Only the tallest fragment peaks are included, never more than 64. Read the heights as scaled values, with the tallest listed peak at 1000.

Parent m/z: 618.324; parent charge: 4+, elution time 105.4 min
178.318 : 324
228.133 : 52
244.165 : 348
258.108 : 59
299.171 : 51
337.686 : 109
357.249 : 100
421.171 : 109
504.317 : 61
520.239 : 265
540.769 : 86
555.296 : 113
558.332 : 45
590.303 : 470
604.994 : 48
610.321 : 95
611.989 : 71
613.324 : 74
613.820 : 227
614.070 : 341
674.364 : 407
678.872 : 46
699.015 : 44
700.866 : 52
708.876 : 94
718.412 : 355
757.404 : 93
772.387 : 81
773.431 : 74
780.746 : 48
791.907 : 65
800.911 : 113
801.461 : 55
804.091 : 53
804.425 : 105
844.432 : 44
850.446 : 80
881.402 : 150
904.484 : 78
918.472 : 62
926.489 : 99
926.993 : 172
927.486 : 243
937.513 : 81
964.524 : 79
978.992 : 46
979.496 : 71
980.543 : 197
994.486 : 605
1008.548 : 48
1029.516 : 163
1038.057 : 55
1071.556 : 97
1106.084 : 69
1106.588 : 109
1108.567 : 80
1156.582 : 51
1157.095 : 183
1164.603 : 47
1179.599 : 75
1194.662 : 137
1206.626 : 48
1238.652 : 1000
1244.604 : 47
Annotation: {"558.33": "y10 2+", "613.82": "precursor-H2O 4+", "614.07": "precursor-NH3 4+", "700.87": "z13 2+", "708.88": "y13 2+", "757.40": "z14 2+", "844.43": "c7", "978.99": "c17 2+", "979.50": "c17 2+ M+1", "1029.52": "c18 2+", "1071.56": "c9", "1106.08": "z20 2+", "1106.59": "z20 2+ M+1", "1157.10": "c21 2+"}
Peptide call: DQHYGLLNLDGEPKPVYTALAR
Certainty: good, 90%
Alternative assignments: none found
Calculated mass: 2469.2652 Da

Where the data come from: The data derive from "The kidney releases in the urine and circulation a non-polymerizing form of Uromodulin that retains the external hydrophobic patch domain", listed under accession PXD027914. The sample: organism: Homo sapiens; method: Orbitrap Fusion Lumos, trypsin digest, EThcD. Enzyme: trypsin. Which fragmentation method? EThcD.